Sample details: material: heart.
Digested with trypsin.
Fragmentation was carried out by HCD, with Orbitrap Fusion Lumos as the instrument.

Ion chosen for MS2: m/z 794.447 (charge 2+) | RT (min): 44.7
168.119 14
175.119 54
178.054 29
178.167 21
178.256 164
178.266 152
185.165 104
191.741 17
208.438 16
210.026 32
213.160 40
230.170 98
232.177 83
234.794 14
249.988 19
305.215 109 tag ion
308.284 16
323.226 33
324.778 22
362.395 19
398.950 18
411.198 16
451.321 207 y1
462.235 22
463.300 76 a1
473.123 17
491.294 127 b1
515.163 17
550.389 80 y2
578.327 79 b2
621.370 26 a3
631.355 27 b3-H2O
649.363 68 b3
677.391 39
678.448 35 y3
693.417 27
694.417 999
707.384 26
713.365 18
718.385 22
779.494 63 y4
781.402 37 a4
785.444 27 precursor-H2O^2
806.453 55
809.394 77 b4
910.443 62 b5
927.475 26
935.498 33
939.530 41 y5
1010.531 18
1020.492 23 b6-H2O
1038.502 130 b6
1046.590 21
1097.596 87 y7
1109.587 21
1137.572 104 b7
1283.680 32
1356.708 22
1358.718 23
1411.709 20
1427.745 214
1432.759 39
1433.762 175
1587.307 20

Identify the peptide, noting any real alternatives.
(+304.21)-WSAC(+57.02)TQVK(+304.21)
P(correct): 99%

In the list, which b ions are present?
b1, b2, b3, b4, b5, b6 and b7.

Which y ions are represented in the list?
y1, y2, y3, y4, y5 and y7.

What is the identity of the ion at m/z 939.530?
The ion y5 accounts for m/z 939.530: the last 5 residues (CTQVK), charge 1+.

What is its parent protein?
Titin (Ttn, A2ASS6), residues 27131 to 27138.